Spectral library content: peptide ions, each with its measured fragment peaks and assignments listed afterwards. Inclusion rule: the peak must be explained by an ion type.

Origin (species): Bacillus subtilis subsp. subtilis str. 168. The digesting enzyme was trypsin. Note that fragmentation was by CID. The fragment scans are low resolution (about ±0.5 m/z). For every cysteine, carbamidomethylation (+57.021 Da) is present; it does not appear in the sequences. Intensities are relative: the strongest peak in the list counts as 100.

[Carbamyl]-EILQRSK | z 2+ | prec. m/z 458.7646
(147.1,4) y1
(173.0,13) b1
(234.1,5) y2
(258.2,2) a2
(286.1,16) b2
(372.8,38) y6 2+
(390.3,11) y3
(391.3,3) y3 iso1
(449.5,100) prec-H2O 2+
(518.3,36) y4
(519.2,4) y4 iso1
(631.4,33) y5
(632.5,7) y5 iso1
(744.5,10) y6
(745.4,3) y6 iso1
(770.5,5) b6
Match confidence: 0.85